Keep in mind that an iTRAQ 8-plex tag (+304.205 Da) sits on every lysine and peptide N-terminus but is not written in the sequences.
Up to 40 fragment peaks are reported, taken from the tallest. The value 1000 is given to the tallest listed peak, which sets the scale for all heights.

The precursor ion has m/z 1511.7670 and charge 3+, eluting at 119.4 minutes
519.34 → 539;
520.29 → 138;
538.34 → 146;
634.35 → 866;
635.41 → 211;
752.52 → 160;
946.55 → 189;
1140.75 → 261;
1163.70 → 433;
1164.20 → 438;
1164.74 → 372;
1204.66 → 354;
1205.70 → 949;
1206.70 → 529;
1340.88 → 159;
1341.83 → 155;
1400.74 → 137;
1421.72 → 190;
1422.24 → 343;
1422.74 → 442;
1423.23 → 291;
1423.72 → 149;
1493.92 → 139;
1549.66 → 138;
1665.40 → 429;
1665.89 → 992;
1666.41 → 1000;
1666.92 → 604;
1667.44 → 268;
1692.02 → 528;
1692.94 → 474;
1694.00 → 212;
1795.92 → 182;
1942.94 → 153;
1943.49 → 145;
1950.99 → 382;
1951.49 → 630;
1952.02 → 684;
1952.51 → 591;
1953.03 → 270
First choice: VDN[Deamidated]ALQSGNSQESVTEQDSKDSTYSLSSTLTLSK (prob. 0.45); alternatively VDNALQSGNSQESVTEQ[Deamidated]DSKDSTYSLSSTLTLSK (prob. 0.20); alternatively VDNALQ[Deamidated]SGNSQESVTEQDSKDSTYSLSSTLTLSK (prob. 0.10); alternatively VDNALQSGN[Deamidated]SQESVTEQDSKDSTYSLSSTLTLSK (prob. 0.05); alternatively anything else (prob. 0.20)
The peaks do not settle the modification site.
Fragment ions (best match):
519.34 → 539 [b2];
520.29 → 138 [b2 isotope];
538.34 → 146 [y2];
634.35 → 866 [b3];
635.41 → 211 [b3 isotope];
752.52 → 160 [y4];
946.55 → 189 [b6];
1140.75 → 261 [y8];
1163.70 → 433 [y16(2+)];
1164.20 → 438 [unknown];
1164.74 → 372 [unknown];
1204.66 → 354 [b9];
1205.70 → 949 [unknown];
1206.70 → 529 [unknown];
1340.88 → 159 [y10];
1341.83 → 155 [y10 isotope];
1400.74 → 137 [y20(2+)];
1421.72 → 190 [b21(2+)];
1422.24 → 343 [unknown];
1422.74 → 442 [unknown];
1423.23 → 291 [unknown];
1423.72 → 149 [unknown];
1493.92 → 139 [unknown];
1549.66 → 138 [unknown];
1665.40 → 429 [y25(2+)];
1665.89 → 992 [unknown];
1666.41 → 1000 [unknown];
1666.92 → 604 [unknown];
1667.44 → 268 [unknown];
1692.02 → 528 [y13];
1692.94 → 474 [y13 isotope];
1694.00 → 212 [unknown];
1795.92 → 182 [unknown];
1942.94 → 153 [unknown];
1943.49 → 145 [unknown];
1950.99 → 382 [y31(2+)];
1951.49 → 630 [unknown];
1952.02 → 684 [unknown];
1952.51 → 591 [unknown];
1953.03 → 270 [unknown]

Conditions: Taxonomy: Mus musculus. Recorded for this sample: material: brain; treatment: in vivo formaldehyde crosslinking (transcardiac perfusion); extract: anti-PrP immunoprecipitation eluate (HuM-D18 Fab), tryptic peptides. Enzyme: trypsin. Instrument: Orbitrap Fusion; fragmentation: CID. Fragment masses are of low resolution, good to about 0.5 m/z.